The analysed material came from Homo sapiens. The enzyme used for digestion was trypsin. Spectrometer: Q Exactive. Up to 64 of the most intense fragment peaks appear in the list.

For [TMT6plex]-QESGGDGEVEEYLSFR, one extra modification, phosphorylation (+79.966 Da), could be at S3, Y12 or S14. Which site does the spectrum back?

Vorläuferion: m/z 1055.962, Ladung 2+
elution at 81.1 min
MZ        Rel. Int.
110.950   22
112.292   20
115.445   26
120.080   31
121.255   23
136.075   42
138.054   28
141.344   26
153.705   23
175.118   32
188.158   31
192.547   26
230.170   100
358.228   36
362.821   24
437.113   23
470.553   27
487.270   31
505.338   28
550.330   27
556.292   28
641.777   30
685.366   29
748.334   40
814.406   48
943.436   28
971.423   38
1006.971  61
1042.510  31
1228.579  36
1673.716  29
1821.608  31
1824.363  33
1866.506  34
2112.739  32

With the modification at S3, the peptide reads [TMT6plex]-QES[Phospho]GGDGEVEEYLSFR. A fit to y6 at 814.406, y8 at 1042.510 and y10 at 1228.579 is obtained with S3 and not with Y12. Looking at y6 at 814.406, y8 at 1042.510 and y10 at 1228.579, the match is with S3, not with S14.

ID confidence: almost certain, 99%
Peak identities: {"imm. F": 120.080, "imm. Y": 136.075, "y1": 175.118, "intact tag": 230.170, "b1": 358.228, "b2": 487.270, "b3-H3PO4": 556.292, "y5": 685.366, "y6": 814.406, "b8-H3PO4": 971.423, "p-H3PO4++": 1006.971, "y8": 1042.510, "y10": 1228.579}